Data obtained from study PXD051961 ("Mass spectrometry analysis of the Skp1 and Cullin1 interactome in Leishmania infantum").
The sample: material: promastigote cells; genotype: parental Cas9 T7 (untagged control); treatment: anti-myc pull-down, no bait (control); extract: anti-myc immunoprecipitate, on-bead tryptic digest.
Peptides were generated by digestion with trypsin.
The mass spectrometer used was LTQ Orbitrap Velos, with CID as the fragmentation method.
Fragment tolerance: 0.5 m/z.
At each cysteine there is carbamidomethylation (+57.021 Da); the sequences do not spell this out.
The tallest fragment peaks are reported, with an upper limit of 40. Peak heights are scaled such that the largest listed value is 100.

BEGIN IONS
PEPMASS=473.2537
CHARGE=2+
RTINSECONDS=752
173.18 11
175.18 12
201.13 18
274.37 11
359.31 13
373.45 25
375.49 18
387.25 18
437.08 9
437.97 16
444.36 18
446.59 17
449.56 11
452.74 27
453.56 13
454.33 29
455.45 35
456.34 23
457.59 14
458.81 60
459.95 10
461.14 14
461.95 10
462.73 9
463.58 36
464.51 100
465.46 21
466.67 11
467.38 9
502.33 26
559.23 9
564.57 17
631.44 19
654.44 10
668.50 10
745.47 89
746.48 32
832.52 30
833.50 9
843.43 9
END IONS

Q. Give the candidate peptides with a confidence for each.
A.
1. LSNEDLVR	99%

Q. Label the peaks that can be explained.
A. 175.18 -> y1, 274.37 -> y2, 387.25 -> y3, 502.33 -> y4, 631.44 -> y5, 745.47 -> y6, 373.45 -> y6²⁺, 832.52 -> y7, 201.13 -> b2, 444.36 -> b4, 559.23 -> b5, 654.44 -> b6-H2O, 173.18 -> a2, 464.51 -> parent-H2O²⁺, 746.48 -> y6 isotope, 833.50 -> y7 isotope

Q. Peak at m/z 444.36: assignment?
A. Assignment for m/z 444.36: b4, i.e. the first 4 residues (LSNE), charge 1+.

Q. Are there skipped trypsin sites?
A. No site was missed.